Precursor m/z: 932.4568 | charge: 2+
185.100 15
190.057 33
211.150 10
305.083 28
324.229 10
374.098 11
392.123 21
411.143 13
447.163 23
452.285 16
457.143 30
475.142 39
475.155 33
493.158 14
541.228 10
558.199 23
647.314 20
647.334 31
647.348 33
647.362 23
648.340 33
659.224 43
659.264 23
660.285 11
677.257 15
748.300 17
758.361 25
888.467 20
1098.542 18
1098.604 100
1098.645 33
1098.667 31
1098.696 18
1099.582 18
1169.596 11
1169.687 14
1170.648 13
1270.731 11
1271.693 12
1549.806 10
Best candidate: [Acetyl]-M[Oxidation]DSTTTAPLLQPSAASSK
Confidence: 0.99
Mods: acetylation on the N-terminus and oxidation on M1
Assigned peaks:
b1	190.057
internal PL	211.150
b2	305.083
internal PLL	324.229
b3-H2O	374.098
b3	392.123
internal PLLQ	452.285
b4-H2O	475.155
b4	493.158
y7	647.334
b6-H2O	677.257
b7-H2O	748.300
y8-NH3	758.361
y9	888.467
y11	1098.604
y12	1169.687
y13	1270.731

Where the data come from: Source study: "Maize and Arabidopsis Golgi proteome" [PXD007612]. The study covers Arabidopsis thaliana and Zea mays. Protease: trypsin. These spectra were measured on TripleTOF 5600.